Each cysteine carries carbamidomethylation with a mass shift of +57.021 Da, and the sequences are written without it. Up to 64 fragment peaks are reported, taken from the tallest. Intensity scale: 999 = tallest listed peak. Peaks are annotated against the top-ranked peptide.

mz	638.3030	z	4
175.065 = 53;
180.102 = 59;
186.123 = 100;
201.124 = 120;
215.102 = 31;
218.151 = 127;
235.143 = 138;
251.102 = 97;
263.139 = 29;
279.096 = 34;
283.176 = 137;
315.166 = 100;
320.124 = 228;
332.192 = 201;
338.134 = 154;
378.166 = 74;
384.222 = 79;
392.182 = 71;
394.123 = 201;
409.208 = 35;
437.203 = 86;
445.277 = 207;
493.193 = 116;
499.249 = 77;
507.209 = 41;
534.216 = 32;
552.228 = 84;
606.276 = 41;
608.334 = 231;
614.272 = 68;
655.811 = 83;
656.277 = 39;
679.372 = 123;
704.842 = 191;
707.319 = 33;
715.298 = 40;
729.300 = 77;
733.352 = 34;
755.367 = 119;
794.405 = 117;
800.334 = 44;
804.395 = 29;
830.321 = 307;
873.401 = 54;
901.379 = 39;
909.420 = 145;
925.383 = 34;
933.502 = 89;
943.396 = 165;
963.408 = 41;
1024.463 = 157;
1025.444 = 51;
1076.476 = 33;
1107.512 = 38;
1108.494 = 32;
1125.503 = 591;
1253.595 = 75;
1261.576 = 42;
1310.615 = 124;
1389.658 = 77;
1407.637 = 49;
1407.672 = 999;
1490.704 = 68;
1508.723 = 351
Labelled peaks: y2 218.151; y3 332.192; y4 445.277; y5 608.334; y6 679.372; y7 794.405; y8 909.420; y9 1024.463; y10 1125.503; y11 1253.595; y12 1310.615; y12(2+) 655.811; y13 1407.672; y14 1508.723; y15(2+) 804.395; b3 338.134; b4 437.203; b5 552.228; b6 715.298; b7 830.321; b8 943.396; y2-17 201.124; y3-17 315.166; y10-18 1107.512; y10-17 1108.494; y13-18 1389.658; y14-18 1490.704; b3-18 320.124; b5-18 534.216; b8-18 925.383; b13-17(2+) 704.842; b14-17(2+) 755.367; b18-17(2+) 963.408; a4 409.208; internal GK 186.123; internal VD 215.102; internal YV-28 235.143; internal SY 251.102; internal YV 263.139; internal DY 279.096; internal PGK 283.176; internal YVD 378.166; internal TPGK 384.222; internal YDL 392.182; internal DYD 394.123; internal VDYD 493.193; internal PGKTD 499.249; internal DYDL 507.209; internal PGKTDD 614.272
Candidates, best first:
- SSYVDYDLVTPGKTDDDAYLNAK	99%
Modifications: none | Molecular formula: C112H168N26O42 | Calculated monoisotopic mass: 2549.1809 Da | Mass error: +0.8 ppm | Intensity explained: 90% | Bonds covered: 19 of 22

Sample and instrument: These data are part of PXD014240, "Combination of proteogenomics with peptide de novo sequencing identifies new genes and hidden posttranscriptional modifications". Sample from Sordaria macrospora. Recorded for this sample: strain: R19027 (wild type); genotype: wild type; genome: PRJNA391581; material: mycelium; time: 7 days; medium: BMM liquid medium; method: trypsin digestion, pH 8. Digestion enzyme: trypsin.